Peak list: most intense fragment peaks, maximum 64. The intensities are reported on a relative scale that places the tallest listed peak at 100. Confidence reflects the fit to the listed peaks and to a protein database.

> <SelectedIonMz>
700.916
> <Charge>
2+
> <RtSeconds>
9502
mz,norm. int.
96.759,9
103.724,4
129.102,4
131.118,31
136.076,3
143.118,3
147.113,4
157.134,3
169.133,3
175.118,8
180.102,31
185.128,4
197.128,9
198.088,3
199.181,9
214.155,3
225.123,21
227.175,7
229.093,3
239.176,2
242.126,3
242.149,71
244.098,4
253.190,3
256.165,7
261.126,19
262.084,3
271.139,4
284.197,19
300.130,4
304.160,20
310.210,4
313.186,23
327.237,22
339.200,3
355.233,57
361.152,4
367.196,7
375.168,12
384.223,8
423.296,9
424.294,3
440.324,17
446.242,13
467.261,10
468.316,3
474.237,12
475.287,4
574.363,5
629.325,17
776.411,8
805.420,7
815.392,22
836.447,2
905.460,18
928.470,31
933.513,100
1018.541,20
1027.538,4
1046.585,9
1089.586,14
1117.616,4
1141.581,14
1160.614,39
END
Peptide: LGIAIPYTTRPAK [fairly high, 90%]
Modifications: none | Formula: C65H109N17O17 | Bonds covered: 4 of 12 | Neutral mass: 1399.817 Da | Residues whose order the peaks leave open: L1-I3, P6-A12
Peak assignments:
y1-H2O	129.10
imm(Y)	136.08
a2	143.12
y1	147.11
b3	284.20
a4	327.24
b4	355.23
a5	440.32
y8++	467.26
b5	468.32
y8	933.51
y9	1046.59
Likely also present: LQAALESDVNTLK (2+, m/z 701.38): b2 242.15, b3 313.19, b4 384.22, y4 475.29, y7 776.41, y8 905.46, y9 1018.54, y11 1160.61

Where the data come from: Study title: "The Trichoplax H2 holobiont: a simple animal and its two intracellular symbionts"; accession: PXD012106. This sample is of Trichoplax sp. H2 origin. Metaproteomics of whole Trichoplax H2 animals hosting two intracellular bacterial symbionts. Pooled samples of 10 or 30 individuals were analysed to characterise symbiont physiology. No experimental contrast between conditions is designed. The sample: material: whole animals. Enzyme used for proteolysis: trypsin. For these measurements the instrument was Q Exactive and fragmentation was done by HCD.